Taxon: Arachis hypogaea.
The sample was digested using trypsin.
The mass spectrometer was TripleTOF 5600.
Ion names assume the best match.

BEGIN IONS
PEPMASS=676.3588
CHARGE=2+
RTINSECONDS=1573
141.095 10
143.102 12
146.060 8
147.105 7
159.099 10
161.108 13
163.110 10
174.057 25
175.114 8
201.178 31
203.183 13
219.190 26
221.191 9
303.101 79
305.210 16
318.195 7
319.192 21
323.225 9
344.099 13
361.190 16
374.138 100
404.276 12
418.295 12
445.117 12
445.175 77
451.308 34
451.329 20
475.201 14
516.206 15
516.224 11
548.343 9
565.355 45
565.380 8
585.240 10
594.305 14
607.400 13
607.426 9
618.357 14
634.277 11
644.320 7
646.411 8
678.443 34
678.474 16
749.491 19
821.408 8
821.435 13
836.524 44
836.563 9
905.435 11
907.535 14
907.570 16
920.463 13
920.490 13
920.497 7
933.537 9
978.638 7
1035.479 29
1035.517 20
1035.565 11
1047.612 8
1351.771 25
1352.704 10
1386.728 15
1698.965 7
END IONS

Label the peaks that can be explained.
[(565.36, "y2 +NK[iTRAQ8plex]"), (678.44, "y3 +L"), (749.49, "y4 +A"), (836.52, "y5 +S"), (907.54, "y6 +A"), (174.06, "b1 +[Acetyl]-M"), (303.10, "b2 +E"), (374.14, "b3 +A"), (445.18, "b4 +A"), (516.21, "b5 +A"), (548.34, "y2-NH3"), (585.24, "b6-H2O"), (305.21, "tag ion")]

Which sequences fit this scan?
[Acetyl]-MEAAASALNK[iTRAQ8plex]
Posterior probability: 0.99
Other possibilities: none

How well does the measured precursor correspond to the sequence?
The calculated m/z comes out at 676.3633, for an error of -6.6 ppm.

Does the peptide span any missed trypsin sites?
Count: 0.

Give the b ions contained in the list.
b1, b2, b3, b4 and b5.

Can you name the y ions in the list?
y2, y3, y4, y5 and y6.